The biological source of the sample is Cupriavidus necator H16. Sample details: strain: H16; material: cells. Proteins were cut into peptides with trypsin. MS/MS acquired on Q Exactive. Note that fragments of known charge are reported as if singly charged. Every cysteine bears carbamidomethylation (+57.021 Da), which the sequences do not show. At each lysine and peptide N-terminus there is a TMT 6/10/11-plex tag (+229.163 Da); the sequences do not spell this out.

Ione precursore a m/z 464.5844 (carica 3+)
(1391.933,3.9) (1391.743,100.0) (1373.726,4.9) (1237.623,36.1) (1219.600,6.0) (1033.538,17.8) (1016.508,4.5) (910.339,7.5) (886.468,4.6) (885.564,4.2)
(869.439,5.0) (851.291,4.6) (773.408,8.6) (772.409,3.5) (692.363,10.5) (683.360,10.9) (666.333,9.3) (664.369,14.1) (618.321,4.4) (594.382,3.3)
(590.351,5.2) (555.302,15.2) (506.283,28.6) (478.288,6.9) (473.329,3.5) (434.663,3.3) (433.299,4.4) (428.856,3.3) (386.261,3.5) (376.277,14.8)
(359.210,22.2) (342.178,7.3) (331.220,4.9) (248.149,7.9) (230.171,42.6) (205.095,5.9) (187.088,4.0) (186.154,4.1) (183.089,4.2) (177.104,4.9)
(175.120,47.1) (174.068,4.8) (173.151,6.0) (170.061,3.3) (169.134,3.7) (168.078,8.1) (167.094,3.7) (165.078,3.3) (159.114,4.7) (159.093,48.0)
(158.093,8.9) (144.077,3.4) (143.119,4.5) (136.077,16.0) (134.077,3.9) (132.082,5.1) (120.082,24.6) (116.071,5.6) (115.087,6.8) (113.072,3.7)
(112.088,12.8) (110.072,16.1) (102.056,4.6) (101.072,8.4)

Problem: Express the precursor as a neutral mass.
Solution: Neutral mass = 3 × (m/z − 1.00728) = 1390.731 Da.

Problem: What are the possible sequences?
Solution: EFWQGRPSR
Confidence in the match: 99%

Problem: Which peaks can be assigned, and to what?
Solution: Imm-Q (101.072), Imm-E (102.056), Imm-R-NH3 (112.088), Imm-F (120.082), y1-NH3 (158.093), Imm-W (159.093), y1 (175.120), tag ion (230.171), a1 (331.220), y3-NH3 (342.178), b1 (359.210), a2 (478.288), b2 (506.283), y5-NH3 (555.302), a3 (664.369), y6-NH3 (683.360), b3 (692.363), y7-NH3 (869.439), y7 (886.468), b6 (1033.538), precursor (1391.743)

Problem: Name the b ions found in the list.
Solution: b1, b2, b3 and b6.

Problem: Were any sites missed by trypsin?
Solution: None were missed.

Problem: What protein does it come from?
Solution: Pyridoxine/pyridoxamine 5'-phosphate oxidase (pdxH, Q0K7Z0), residues 182 to 190.